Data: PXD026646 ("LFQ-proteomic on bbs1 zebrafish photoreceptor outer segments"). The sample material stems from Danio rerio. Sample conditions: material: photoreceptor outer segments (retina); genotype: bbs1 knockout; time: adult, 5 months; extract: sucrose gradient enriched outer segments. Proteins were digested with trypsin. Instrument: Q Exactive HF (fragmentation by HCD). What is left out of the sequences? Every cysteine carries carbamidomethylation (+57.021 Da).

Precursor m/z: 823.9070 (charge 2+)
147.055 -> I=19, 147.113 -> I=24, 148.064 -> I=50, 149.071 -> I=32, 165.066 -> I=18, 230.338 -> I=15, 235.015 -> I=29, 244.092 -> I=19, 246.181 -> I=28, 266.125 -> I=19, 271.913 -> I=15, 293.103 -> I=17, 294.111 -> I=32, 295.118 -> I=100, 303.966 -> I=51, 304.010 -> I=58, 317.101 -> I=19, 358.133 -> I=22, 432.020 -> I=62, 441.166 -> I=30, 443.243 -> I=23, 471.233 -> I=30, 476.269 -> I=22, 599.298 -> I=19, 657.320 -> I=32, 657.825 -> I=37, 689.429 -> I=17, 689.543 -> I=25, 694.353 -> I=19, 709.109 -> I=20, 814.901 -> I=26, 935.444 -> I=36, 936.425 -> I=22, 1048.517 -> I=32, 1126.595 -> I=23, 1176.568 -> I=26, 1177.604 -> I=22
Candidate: FSVHQLSEQDTEVK [99%]
Modifications: none | Calculated mass: 1645.7948 Da | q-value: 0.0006
Ion assignments: 657.825 (y11²⁺ M+1), 935.444 (y8), 657.320 (y11²⁺), 1048.517 (y9), 471.233 (b4), 246.181 (y2), 1176.568 (y10), 814.901 (parent-H2O²⁺), 147.113 (y1), 443.243 (a4), 476.269 (y4), 599.298 (b5), 694.353 (b6-H2O)